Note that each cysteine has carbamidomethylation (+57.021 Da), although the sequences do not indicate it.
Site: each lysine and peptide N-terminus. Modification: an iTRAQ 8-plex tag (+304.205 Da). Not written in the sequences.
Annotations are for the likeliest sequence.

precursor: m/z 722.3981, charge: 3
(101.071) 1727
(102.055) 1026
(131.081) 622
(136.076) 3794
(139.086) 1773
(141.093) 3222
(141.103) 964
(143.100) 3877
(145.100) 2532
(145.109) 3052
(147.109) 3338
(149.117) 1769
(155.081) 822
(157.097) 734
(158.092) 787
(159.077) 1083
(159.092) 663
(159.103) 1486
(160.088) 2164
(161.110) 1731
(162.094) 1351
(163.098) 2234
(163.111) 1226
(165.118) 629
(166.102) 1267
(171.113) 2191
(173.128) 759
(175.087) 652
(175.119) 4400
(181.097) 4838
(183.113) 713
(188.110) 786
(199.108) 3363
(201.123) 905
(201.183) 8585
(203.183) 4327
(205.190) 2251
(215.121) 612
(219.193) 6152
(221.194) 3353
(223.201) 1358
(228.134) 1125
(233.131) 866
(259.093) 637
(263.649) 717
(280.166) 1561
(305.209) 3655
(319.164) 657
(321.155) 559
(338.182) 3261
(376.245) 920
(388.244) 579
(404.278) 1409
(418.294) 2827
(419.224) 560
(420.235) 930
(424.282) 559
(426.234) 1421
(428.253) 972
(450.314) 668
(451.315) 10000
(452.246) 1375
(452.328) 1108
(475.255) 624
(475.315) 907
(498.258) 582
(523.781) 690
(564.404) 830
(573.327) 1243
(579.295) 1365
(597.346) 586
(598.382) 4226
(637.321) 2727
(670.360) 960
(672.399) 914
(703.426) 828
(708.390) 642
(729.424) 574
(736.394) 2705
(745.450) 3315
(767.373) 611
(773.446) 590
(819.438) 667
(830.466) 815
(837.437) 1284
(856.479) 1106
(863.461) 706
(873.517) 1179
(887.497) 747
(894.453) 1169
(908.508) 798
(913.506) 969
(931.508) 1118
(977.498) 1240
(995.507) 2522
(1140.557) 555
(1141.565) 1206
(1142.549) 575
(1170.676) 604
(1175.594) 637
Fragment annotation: 101.071: Q immonium | 305.209: intact tag | 426.234: int PTVQ | 451.315: y1 | 452.246: b1 | 573.327: b3-CH4SO | 598.382: y2 | 637.321: b3 | 736.394: b4 | 745.450: y3 | 773.446: b5-CH4SO | 830.466: b6-CH4SO | 837.437: b5 | 856.479: y4-NH3 | 894.453: b6 | 931.508: b7-CH4SO | 977.498: b7-H2O | 995.507: b7 | 1170.676: y7 | 1175.594: b9-H2O
Matches:
- M(ox)GQVTGTPTVQFFK 99%
Modifications: oxidation on M1 | Chemical formula: C84[13C]14H157N23[15N]2O27S | Monoisotopic mass: 2164.1812 Da | Matched intensity: 26% | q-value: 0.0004 | Order not shown by the fragments: G2-Q3, P8-Q11

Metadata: The sample derives from Microcystis aeruginosa. Experimental condition: strain: FACHB-905; material: cells; medium: BG-11 with varied phosphorus; time: 7 days; mixed conditions: phosphorus 5.4 mg/L (2 replicates), 0.054 mg/L (3 replicates), 0 mg/L (3 replicates); fraction: SCX fraction 5. Digested with trypsin. Instrument and fragmentation method: Q Exactive HF, HCD.